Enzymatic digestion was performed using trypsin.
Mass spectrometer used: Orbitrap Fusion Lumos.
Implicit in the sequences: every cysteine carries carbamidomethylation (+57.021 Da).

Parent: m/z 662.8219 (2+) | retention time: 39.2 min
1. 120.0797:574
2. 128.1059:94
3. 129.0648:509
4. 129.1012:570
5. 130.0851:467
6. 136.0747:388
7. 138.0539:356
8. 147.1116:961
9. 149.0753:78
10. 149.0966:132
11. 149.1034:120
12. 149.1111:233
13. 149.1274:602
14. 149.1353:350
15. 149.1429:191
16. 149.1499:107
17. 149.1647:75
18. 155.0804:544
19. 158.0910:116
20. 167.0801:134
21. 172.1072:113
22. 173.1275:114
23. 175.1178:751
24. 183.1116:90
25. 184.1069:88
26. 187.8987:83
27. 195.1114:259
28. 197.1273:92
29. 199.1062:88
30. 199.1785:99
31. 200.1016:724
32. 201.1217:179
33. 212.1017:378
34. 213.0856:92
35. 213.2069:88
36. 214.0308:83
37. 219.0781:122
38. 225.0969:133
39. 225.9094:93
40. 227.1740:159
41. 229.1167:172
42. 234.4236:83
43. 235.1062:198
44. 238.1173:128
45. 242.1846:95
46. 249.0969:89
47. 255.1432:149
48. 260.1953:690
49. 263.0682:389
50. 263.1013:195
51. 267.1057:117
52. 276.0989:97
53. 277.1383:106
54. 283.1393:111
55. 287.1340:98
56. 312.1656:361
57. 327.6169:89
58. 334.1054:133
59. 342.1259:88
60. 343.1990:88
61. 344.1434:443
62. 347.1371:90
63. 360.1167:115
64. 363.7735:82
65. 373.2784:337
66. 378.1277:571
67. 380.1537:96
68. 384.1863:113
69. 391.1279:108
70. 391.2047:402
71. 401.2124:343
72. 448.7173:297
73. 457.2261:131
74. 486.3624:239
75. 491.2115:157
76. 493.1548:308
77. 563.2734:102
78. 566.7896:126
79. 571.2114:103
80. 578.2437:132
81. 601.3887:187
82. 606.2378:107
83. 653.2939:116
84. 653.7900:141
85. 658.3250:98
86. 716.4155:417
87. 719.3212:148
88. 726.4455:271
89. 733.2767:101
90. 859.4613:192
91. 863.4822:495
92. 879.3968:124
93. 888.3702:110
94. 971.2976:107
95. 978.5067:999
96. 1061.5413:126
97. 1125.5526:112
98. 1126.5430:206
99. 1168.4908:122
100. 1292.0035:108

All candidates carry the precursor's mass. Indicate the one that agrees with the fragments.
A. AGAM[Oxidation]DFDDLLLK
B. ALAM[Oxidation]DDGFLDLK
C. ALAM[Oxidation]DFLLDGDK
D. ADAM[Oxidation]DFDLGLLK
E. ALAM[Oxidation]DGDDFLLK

Candidate A: AGAM[Oxidation]DFDDLLLK. Count of matched b and y ions: 13 for A, 2 for B, 1 for C, 3 for D and 3 for E.

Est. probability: 99%
Fragment annotation:
y8: 978.5067
y1: 147.1116
b3: 200.1016
y2: 260.1953
imm(F): 120.0797
internal-DFD: 378.1277
y1-H2O: 129.1012
b2: 129.0648
y7: 863.4822
y1-NH3: 130.0851
internal-DDL: 344.1434
y6: 716.4155
y3: 373.2784
internal-DFDD: 493.1548
y4: 486.3624
y5: 601.3887
internal-FDDL: 491.2115
internal-AM[Oxidation]D: 334.1054
internal-DDLL: 457.2261
y9-CH4SO: 1061.5413
a3: 172.1072
y9: 1125.5526
b4-CH4SO: 283.1393
b9-CH4SO: 888.3702
internal-GAM[Oxidation]D: 391.1279
y9++: 563.2734
internal-GAM[Oxidation]: 276.0989
y2-H2O: 242.1846
b4: 347.1371